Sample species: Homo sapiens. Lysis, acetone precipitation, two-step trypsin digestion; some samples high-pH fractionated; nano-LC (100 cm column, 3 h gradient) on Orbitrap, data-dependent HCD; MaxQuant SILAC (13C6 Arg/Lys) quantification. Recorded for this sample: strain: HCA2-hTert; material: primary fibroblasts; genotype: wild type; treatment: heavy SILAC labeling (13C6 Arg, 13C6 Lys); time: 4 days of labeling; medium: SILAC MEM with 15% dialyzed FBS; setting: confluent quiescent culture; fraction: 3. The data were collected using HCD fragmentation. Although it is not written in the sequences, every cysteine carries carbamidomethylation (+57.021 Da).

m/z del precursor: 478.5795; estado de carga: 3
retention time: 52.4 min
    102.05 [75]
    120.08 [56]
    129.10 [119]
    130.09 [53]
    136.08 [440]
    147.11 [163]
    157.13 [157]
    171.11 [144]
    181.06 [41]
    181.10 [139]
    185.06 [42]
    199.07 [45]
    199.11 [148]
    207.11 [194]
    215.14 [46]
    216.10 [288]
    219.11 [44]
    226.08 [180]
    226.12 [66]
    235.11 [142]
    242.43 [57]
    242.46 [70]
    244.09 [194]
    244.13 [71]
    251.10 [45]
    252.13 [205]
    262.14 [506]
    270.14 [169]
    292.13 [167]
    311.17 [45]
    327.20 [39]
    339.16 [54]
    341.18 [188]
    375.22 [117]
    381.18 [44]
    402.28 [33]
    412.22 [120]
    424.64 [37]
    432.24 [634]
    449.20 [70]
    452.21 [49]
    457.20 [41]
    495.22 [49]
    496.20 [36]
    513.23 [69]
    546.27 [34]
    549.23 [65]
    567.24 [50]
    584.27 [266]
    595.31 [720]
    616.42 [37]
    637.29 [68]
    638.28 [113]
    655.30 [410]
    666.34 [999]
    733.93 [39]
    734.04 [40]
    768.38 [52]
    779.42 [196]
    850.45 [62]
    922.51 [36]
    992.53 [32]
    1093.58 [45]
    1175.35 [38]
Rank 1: NEPTAAAIAYGLDK (50%) or NEPTAAALAYGLDK (50%)
Fragment assignments under the best match: 666.34 y6, 595.31 y5, 432.24 y4, 262.14 y2, 136.08 Y immonium, 655.30 b7, 216.10 a2, 584.27 b6, 252.13 internal-PTA-H2O, 779.42 y7, 244.09 b2, 207.11 internal-AY-CO, 341.18 internal-PTAA, 226.08 b2-H2O, 270.14 internal-PTA, 292.13 internal-AYG, 147.11 y1, 199.11 internal-PT, 171.11 internal-GL, 235.11 internal-AY, 181.10 internal-PT-H2O, 412.22 internal-PTAAA, 129.10 y1-H2O, 375.22 y3, 638.28 b7-NH3, 102.05 E immonium, 244.13 y2-H2O, 449.20 internal-YGLD, 513.23 b5, 637.29 b7-H2O, 850.45 y8, 130.09 y1-NH3, 768.38 b8, 567.24 b6-NH3, 495.22 b5-H2O, 1093.58 y11, 327.20 internal-AAAI, 496.20 b5-NH3, 992.53 y10